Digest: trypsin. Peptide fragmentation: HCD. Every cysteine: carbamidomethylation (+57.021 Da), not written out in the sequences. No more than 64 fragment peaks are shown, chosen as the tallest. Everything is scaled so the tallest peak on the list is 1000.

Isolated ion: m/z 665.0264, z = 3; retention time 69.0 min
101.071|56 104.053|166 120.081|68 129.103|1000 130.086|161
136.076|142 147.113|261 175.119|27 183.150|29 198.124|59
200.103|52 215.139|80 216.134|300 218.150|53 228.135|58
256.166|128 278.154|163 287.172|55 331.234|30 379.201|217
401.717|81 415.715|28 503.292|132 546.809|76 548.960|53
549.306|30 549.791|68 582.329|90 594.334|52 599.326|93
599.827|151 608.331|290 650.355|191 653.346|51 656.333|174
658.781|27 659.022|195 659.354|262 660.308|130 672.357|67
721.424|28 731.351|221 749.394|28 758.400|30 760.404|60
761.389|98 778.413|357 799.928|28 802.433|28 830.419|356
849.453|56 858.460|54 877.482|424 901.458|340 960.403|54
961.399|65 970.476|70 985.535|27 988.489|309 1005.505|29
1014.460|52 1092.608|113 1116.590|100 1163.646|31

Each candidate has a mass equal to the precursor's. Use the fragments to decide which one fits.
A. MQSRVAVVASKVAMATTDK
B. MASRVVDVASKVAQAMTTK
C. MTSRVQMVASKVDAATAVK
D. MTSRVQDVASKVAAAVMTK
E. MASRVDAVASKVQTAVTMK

Answer: E
The matched b and y ions number 1 for A, 3 for B, 1 for C, 6 for D and 23 for E.

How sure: very strong, 99%
Annotated peaks: 101.071 immonium Q, 104.053 immonium M, 129.103 y1-H2O, 130.086 y1-NH3, 147.113 y1, 198.124 int. SK-H2O, 216.134 int. SK, 228.135 int. VQ, 278.154 y2, 287.172 int. ASK, 379.201 y3, 415.715 b8^2, 503.292 y9^2, 546.809 y10^2, 549.306 y5, 549.791 b11-H2O^2, 582.329 y11^2, 599.326 b12-H2O^2, 608.331 b12^2, 650.355 y6, 659.022 precursor-H2O^3, 659.354 precursor-NH3^3, 660.308 b6, 672.357 b13^2, 731.351 b7, 749.394 b15-H2O^2, 758.400 b15^2, 760.404 y7-H2O, 761.389 y7-NH3, 778.413 y7, 830.419 b8, 849.453 b17-H2O^2, 858.460 b17^2, 877.482 y8, 901.458 b9, 970.476 b10-H2O, 988.489 b10, 1092.608 y10, 1116.590 b11, 1163.646 y11